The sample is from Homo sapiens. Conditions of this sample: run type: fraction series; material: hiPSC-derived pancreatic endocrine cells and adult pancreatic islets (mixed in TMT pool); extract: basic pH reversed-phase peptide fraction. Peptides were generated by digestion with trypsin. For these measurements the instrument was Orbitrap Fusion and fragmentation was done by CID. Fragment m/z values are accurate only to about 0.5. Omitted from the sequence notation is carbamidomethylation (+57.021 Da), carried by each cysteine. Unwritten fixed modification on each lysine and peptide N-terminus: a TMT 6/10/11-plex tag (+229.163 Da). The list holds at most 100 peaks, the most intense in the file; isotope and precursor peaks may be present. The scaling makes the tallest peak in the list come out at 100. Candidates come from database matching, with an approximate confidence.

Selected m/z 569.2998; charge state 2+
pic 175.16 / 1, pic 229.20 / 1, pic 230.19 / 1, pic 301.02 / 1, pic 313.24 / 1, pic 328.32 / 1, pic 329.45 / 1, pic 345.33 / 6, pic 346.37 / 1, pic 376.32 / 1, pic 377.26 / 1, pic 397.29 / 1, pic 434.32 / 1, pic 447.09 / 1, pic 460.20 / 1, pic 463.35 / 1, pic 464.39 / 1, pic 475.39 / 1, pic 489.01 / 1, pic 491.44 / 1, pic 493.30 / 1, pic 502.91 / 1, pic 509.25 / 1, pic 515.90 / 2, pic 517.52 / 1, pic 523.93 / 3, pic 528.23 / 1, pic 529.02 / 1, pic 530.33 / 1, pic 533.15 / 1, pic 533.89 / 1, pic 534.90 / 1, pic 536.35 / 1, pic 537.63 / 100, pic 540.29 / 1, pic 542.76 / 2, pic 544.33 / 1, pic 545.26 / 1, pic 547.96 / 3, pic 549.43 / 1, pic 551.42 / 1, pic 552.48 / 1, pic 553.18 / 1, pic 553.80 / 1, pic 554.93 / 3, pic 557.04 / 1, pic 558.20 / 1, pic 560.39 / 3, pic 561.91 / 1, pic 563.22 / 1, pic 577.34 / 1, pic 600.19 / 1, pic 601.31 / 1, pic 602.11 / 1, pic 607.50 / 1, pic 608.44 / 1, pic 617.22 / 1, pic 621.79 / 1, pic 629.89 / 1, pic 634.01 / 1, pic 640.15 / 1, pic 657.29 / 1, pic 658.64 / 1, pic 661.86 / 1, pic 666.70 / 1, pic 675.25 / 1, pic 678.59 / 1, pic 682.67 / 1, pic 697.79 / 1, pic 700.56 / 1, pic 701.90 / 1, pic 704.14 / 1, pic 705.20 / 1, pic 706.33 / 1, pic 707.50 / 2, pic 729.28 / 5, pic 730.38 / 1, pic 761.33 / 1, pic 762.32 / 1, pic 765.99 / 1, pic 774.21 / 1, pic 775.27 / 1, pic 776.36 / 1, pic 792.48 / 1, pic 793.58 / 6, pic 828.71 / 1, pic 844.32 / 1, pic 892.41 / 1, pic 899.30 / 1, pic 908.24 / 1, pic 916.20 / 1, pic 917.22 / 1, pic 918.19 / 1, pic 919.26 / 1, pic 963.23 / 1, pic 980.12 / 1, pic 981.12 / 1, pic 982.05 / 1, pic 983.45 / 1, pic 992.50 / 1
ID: M(ox)GPFDVAR (confidence 90%)
Chemical formula: C47[13C]4H81N12[15N]O14S | Theoretical neutral mass: 1136.5851 Da | Precursor mass error: -0.1 ppm | Explained intensity: 9% | Protein match: Replication factor C subunit 1 (RFC1, P35251) | Location: 846-853 | Protein's organism: Homo sapiens | Residues whose order the peaks leave open: M1-D5, V6-R8
Peaks accounted for: 345.33 -> y3, 793.58 -> b5, 560.39 -> precursor-H2O++